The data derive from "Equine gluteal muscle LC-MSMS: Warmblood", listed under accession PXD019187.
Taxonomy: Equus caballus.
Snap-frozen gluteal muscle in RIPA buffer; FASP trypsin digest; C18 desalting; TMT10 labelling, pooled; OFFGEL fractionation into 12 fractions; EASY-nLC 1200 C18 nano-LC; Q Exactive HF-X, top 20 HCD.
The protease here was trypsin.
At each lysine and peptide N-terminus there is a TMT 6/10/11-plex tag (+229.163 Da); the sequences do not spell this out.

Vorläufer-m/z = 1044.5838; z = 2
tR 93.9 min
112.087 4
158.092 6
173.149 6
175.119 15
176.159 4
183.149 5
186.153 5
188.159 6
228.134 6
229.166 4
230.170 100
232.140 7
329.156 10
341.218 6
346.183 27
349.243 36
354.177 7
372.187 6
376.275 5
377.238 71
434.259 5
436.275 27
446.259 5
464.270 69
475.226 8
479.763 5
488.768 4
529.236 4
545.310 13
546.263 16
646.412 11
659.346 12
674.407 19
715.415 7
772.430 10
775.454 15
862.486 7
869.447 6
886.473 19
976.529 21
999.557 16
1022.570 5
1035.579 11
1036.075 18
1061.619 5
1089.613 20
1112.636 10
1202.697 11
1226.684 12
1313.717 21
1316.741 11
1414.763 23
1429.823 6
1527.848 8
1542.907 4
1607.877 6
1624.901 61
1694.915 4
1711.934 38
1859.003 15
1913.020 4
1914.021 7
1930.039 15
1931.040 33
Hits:
- FSPLTSNLINLLAENGR [0.99]
PTMs: only the fixed ones; Calculated mass: 2087.1578 Da; Precursor error: -2.3 ppm; Cleavages seen: 16 of 16; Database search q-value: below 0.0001; From protein: ATP synthase peripheral stalk subunit OSCP, mitochondrial (ATP5PO, A0A9L0SXV8); Location: 115-131; Protein's organism: Equus caballus; Precursor neutral mass: 2087.153 Da; Residues the ladder does not order: none
What each peak is: 175.12 (y1), 232.14 (y2), 346.18 (y3), 475.23 (y4), 546.26 (y5), 659.35 (y6), 772.43 (y7), 886.47 (y8), 999.56 (y9), 1112.64 (y10), 1226.68 (y11), 1313.72 (y12), 1414.76 (y13), 1527.85 (y14), 1624.90 (y15), 1711.93 (y16), 377.24 (b1), 464.27 (b2), 674.41 (b4), 775.45 (b5), 862.49 (b6), 976.53 (b7), 1089.61 (b8), 1202.70 (b9), 1316.74 (b10), 1429.82 (b11), 1542.91 (b12), 158.09 (y1-NH3), 329.16 (y3-NH3), 529.24 (y5-NH3), 869.45 (y8-NH3), 1607.88 (y15-NH3), 1694.92 (y16-NH3), 446.26 (b2-H2O), 349.24 (a1), 436.28 (a2), 646.41 (a4), 1061.62 (a8), 1035.58 (precursor-H2O++), 1036.08 (precursor-NH3++), 228.13 (NL internal), 341.22 (NLI internal), 112.09 (Imm-R-NH3), 230.17 (whole tag)